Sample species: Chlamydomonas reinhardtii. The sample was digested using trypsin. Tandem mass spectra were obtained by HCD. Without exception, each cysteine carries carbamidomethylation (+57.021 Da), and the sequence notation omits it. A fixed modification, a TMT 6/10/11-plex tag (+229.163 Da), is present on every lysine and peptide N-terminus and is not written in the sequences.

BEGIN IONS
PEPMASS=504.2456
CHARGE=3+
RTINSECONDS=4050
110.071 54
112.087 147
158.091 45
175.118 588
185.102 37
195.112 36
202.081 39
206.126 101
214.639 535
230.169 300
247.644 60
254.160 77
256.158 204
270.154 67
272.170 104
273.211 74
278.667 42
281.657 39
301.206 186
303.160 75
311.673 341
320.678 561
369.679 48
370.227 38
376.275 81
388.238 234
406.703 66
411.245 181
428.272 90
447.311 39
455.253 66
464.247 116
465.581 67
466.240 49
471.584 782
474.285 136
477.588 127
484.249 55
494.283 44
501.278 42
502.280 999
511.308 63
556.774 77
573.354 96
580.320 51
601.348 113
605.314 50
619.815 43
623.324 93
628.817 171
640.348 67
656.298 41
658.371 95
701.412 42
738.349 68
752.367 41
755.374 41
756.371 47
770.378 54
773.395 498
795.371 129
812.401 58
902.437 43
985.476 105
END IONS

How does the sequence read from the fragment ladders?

The precursor is at m/z 504.2456, its charge is 3+, and its neutral mass is 1509.715 Da.

The b ladder begins at 1.007 (a proton) and is read from the N-terminus:
b1 301.206: +300.199 = A with the terminal +229.16
b2 388.238: +87.032 = S
b3 502.280: +114.042 = N
b4 601.348: +99.068 = V
b5 658.371: +57.023 = G
b6 773.395: +115.024 = D
b7 902.437: +129.042 = E
Gap between the last b ion and the whole peptide (MH+, less water): 590.27 = a gap (residues unknown)

Putting the steps together: ASNVGDE<590.27>. This is not a full sequence.

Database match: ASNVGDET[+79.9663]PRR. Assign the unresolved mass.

590.27 = T[+79.9663]PRR (calculated 590.269)
Whole peptide: calculated 1509.714 Da, measured 1509.715.

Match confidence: very high, 99%
Fragment ions:
ion	m/z
imm(R-17)	112.087
y1-17	158.091
y1	175.118
int(SN)	202.081
y3-17^2	206.126
y3^2	214.639
cleaved tag	230.169
int(PR)	254.160
y4-98^2	256.158
a1	273.211
b1	301.206
y5-98^2	320.678
b2-18	370.227
b2	388.238
y7-98^2	406.703
y3-17	411.245
y3	428.272
prec-98^3	471.584
a3	474.285
b3	502.280
y4-98	511.308
y10-98^2	556.774
a4	573.354
b4	601.348
b10-98^2	619.815
y5-98	640.348
b5	658.371
b6-17	756.371
b6	773.395
y7-98	812.401
b7	902.437
b8-98	985.476